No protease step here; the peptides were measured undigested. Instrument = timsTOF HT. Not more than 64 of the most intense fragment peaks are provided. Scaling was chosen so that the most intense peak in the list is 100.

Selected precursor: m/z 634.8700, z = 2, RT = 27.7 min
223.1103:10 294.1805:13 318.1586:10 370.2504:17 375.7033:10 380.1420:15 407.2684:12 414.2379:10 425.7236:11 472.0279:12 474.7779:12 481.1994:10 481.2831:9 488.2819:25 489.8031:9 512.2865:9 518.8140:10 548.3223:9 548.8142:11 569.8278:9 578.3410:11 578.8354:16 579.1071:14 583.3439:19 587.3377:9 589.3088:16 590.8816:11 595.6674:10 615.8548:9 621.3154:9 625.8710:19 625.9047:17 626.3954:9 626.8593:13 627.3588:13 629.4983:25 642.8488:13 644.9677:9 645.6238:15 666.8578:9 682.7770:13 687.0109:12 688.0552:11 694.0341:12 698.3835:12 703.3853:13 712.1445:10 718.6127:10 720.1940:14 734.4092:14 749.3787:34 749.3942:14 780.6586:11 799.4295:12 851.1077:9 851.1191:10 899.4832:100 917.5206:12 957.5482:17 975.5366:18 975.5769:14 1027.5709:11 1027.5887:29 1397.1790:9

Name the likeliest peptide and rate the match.
[Acetyl]-AKKTYDLLFK
Conf.: very high

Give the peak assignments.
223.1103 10 n/a
294.1805 13 y2
318.1586 10 n/a
370.2504 17 b3
375.7033 10 n/a
380.1420 15 internal TYD
407.2684 12 y3
414.2379 10 n/a
425.7236 11 n/a
472.0279 12 n/a
474.7779 12 n/a
481.1994 10 n/a
481.2831 9 n/a
488.2819 25 b8++
489.8031 9 n/a
512.2865 9 n/a
518.8140 10 n/a
548.3223 9 n/a
548.8142 11 n/a
569.8278 9 y9-NH3++
578.3410 11 y9++
578.8354 16 n/a
579.1071 14 n/a
583.3439 19 n/a
587.3377 9 n/a
589.3088 16 n/a
590.8816 11 n/a
595.6674 10 n/a
615.8548 9 n/a
621.3154 9 n/a
625.8710 19 precursor-H2O++
625.9047 17 n/a
626.3954 9 n/a
626.8593 13 n/a
627.3588 13 n/a
629.4983 25 n/a
642.8488 13 n/a
644.9677 9 n/a
645.6238 15 n/a
666.8578 9 n/a
682.7770 13 n/a
687.0109 12 n/a
688.0552 11 n/a
694.0341 12 n/a
698.3835 12 n/a
703.3853 13 n/a
712.1445 10 n/a
718.6127 10 n/a
720.1940 14 n/a
734.4092 14 n/a
749.3787 34 b6
749.3942 14 n/a
780.6586 11 n/a
799.4295 12 n/a
851.1077 9 n/a
851.1191 10 n/a
899.4832 100 y7
917.5206 12 n/a
957.5482 17 b8-H2O
975.5366 18 b8
975.5769 14 n/a
1027.5709 11 n/a
1027.5887 29 y8
1397.1790 9 n/a

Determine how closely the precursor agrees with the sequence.
The m/z should be 634.8661 in theory, so the error is +6.2 ppm.

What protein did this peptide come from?
Ras-related protein Rab-10 (Rab10, P61027), residues 2 to 11.

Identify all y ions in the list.
y2, y3, y7, y8 and y9.

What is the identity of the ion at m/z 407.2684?
The signal at m/z 407.2684 corresponds to y3, namely the last 3 residues (LFK), charge 1+.